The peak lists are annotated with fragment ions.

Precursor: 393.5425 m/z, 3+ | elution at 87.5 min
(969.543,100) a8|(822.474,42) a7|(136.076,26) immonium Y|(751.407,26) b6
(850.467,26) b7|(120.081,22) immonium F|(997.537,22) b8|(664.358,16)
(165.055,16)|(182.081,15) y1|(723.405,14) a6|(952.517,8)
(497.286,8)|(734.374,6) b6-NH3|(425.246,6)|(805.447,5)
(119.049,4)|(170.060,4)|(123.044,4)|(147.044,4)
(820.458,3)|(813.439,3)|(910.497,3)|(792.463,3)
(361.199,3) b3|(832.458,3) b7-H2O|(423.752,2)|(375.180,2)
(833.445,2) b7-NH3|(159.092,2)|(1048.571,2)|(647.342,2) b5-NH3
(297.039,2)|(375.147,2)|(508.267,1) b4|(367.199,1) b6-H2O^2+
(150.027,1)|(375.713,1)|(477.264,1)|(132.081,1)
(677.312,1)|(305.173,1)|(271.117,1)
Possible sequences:
1) RGFFRSVFY [0.99]
Modifications: none | Molecular formula: C58H79N15O12 | Theoretical neutral mass: 1177.6033 Da | Error: +2.0 ppm | Share of listed intensity explained: 74% | Backbone bonds with an ion: 5 of 8 | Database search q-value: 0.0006 | Species: Homo sapiens | Precursor neutral mass: 1177.606 Da | Order not shown by the fragments: R1-F3, R5-S6

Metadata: Taxon: Homo sapiens. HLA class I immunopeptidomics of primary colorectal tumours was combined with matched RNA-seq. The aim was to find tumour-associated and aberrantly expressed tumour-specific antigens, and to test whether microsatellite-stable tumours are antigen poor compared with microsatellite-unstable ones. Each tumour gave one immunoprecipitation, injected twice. Sample conditions: material: primary tumor tissue (colon); clinical group: colorectal adenocarcinoma; extract: HLA class I peptides (W6/32 immunoprecipitation). Sample preparation did not include digestion with a protease. The mass spectrometer used for acquisition was Orbitrap Ascend.